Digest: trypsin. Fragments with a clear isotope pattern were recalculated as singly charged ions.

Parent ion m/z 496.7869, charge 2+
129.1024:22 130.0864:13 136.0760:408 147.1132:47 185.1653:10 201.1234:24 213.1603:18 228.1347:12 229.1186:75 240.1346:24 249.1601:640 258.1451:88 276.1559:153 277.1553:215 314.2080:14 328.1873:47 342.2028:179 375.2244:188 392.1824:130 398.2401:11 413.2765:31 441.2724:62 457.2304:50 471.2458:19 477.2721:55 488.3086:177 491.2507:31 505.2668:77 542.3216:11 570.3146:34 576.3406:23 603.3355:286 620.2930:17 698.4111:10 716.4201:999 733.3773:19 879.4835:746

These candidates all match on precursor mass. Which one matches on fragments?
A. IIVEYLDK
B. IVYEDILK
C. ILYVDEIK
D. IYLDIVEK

Final answer: D, IYLDIVEK. Looking at matched b and y ions, we get 3 for A, 7 for B, 4 for C and 9 for D.

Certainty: very strong
Peaks accounted for: y1-H2O = 129.1024, y1-NH3 = 130.0864, Imm-Y = 136.0760, y1 = 147.1132, int. IV-CO = 185.1653, int. LD-CO = 201.1234, int. IV = 213.1603, int. LD = 229.1186, a2 = 249.1601, y2-H2O = 258.1451, y2 = 276.1559, b2 = 277.1553, int. DIV = 328.1873, int. LDI = 342.2028, y3 = 375.2244, int. YLD = 392.1824, int. LDIV = 441.2724, int. DIVE = 457.2304, a4 = 477.2721, y4 = 488.3086, b4 = 505.2668, y5 = 603.3355, y6-H2O = 698.4111, y6 = 716.4201, y7 = 879.4835